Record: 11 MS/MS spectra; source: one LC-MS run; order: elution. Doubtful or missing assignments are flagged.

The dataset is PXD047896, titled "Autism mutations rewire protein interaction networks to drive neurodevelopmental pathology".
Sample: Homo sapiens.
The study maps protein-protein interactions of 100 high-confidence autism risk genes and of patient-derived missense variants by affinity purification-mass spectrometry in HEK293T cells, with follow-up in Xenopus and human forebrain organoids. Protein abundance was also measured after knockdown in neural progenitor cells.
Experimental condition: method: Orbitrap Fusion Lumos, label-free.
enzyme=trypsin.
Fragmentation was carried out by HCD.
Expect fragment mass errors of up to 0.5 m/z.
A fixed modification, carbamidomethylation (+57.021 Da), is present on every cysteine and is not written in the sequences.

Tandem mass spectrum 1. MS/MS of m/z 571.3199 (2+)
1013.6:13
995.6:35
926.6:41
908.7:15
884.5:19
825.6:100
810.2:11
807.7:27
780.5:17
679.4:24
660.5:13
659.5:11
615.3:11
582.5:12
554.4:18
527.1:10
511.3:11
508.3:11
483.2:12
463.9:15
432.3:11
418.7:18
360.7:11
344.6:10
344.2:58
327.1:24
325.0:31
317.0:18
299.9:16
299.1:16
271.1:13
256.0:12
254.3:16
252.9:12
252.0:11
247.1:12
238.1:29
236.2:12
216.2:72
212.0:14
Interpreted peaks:
  216.2 b2
  299.1 b3-H2O
  463.9 y8++
  825.6 y7
  926.6 y8
  995.6 b9
Putative peptide: SQTPERPAKK
Estimated confidence: more likely than not

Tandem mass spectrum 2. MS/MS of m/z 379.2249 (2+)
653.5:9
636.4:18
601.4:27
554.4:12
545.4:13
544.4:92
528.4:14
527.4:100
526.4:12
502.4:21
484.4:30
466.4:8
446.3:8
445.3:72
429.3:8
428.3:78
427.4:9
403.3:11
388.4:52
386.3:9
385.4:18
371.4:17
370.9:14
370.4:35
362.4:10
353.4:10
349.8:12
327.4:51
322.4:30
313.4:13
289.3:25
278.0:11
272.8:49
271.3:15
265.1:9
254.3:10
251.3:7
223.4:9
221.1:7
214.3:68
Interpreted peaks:
  214.3 b2
  223.4 y4++
  272.8 y5++
  313.4 b3
  322.4 y6++
  353.4 b4-NH3
  388.4 y3
  427.4 b5 or y4-H2O
  445.3 y4
  446.3 y4 13C
  544.4 y5
  545.4 y5 13C
Putative peptide: NVVGGRR
Estimated confidence: more likely than not

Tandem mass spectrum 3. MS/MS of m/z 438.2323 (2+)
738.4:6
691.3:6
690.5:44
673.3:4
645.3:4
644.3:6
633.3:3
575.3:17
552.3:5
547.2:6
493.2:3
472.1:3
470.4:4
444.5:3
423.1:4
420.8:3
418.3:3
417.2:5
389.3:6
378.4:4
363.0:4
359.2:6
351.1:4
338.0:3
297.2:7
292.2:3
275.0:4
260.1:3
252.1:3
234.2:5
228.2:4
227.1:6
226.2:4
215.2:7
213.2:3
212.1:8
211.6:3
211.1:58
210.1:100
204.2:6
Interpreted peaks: nothing assigned
Putative peptide: unknown

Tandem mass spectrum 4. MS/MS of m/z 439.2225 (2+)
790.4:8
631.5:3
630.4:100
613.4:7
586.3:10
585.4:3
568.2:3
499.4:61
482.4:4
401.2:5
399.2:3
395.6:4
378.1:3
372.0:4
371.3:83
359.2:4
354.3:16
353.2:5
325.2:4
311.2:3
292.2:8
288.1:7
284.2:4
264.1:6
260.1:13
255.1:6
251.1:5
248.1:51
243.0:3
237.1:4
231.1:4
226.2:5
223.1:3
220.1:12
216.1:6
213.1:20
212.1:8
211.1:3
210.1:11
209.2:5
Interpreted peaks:
  220.1 a2
  248.1 b2
  354.3 y3-NH3
  371.3 y3
  482.4 y4-NH3
  499.4 y4
  586.3 b5-H2O
  613.4 y5-NH3
  630.4 y5
  631.5 y5 13C
  790.4 y6
Putative peptide: SCMKPVR
Estimated confidence: highly likely

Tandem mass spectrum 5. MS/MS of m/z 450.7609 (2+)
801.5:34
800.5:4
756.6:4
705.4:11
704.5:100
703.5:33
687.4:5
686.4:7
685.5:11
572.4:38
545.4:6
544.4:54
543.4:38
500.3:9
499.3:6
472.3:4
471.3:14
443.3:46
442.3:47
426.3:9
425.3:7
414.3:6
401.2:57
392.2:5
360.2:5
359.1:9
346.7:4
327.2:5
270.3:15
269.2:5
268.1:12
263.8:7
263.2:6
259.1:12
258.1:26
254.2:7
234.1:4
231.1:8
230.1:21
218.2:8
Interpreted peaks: nothing assigned
Putative peptide: not identified

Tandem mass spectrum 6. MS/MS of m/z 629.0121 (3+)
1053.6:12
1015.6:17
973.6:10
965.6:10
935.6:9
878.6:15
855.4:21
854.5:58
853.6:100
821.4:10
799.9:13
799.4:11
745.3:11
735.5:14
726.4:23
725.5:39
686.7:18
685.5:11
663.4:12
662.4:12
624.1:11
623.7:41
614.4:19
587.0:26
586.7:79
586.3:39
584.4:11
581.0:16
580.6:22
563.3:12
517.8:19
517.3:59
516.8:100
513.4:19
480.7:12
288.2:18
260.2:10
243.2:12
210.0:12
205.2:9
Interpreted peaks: nothing assigned
Putative peptide: unidentified

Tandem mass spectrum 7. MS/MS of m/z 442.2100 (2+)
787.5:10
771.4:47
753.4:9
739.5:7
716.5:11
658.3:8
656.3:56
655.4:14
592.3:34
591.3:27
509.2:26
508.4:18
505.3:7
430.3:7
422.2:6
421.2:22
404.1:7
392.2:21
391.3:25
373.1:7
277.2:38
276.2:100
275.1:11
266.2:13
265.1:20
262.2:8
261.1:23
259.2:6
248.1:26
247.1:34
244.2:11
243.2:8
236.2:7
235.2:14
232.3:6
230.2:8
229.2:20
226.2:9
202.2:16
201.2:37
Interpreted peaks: nothing assigned
Putative peptide: unassigned

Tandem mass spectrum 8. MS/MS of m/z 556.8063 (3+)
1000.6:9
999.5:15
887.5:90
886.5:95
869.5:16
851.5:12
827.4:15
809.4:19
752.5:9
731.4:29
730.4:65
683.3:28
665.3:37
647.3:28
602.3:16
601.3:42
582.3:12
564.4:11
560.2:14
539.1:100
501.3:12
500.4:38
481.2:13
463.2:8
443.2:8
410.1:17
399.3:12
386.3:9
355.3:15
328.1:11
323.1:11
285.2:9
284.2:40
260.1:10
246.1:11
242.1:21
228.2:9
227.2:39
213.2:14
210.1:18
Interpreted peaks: nothing assigned
Putative peptide: unassigned

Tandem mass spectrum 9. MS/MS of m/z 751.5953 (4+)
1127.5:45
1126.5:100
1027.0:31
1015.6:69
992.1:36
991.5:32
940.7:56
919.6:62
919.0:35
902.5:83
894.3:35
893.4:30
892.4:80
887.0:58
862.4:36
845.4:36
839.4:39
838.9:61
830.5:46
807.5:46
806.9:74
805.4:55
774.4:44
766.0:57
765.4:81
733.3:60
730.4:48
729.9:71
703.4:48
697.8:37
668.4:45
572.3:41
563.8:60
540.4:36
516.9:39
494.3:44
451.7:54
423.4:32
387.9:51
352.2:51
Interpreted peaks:
  540.4 y4
  668.4 y5
  765.4 y13++
  805.4 y6
  838.9 y14++
  892.4 y7
  893.4 y7 13C
  1126.5 y9
Putative peptide: LAPSFSFHAAGLQM(+15.99)AGQM(+15.99)PHSHQYSDR
Estimated confidence: highly likely

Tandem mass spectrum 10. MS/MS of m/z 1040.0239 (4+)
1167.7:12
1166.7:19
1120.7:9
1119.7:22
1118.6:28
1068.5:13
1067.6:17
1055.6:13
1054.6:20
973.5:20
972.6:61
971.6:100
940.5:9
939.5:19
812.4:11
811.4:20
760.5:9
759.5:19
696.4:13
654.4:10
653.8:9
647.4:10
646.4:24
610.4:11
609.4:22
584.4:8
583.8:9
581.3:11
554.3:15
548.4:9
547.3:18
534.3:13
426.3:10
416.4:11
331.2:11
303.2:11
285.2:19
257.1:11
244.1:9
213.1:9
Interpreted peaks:
  285.2 b2 or y2-H2O
  303.2 y2
  416.4 y3
  534.3 b9++
  547.3 y4
  583.8 b10++
  609.4 b5
  610.4 b5 13C
  646.4 y5
  647.4 y5 13C
  696.4 b6
  759.5 y6
  760.5 y6 13C
  811.4 b7
  812.4 b7 13C
  939.5 b8
  940.5 b8 13C
  971.6 y8
  972.6 y8 13C
  1067.6 b9
  1068.5 b9 13C
  1118.6 y9
  1119.7 y9 13C
  1166.7 b10
  1167.7 b10 13C
Putative peptide: RQPNISDQQVSALSYSDQIQQPLTNQVM(+15.99)PDIVMLQR
Estimated confidence: highly likely

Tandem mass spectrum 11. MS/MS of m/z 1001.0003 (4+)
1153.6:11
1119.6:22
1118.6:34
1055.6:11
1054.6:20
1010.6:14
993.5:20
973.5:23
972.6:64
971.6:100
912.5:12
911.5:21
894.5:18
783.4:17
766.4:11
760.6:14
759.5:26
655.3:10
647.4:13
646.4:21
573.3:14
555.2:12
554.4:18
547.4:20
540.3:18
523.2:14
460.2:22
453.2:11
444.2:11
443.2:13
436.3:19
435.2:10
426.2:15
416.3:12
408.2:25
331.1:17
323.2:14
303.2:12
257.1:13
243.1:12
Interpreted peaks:
  303.2 y2
  323.2 b3-NH3
  416.3 y3
  435.2 b4-H2O
  436.3 b4-NH3
  453.2 b4
  523.2 b5-NH3
  540.3 b5
  547.4 y4
  646.4 y5
  655.3 b6
  759.5 y6
  760.6 y6 13C
  766.4 b7-NH3 or b14++
  783.4 b7
  894.5 b8-NH3
  911.5 b8
  912.5 b8 13C
  971.6 y8
  972.6 y8 13C
  993.5 b9-NH3
  1010.6 b9
  1118.6 y9
  1119.6 y9 13C
Putative peptide: QPNISDQQVSALSYSDQIQQPLTNQVM(+15.99)PDIVMLQR
Estimated confidence: highly likely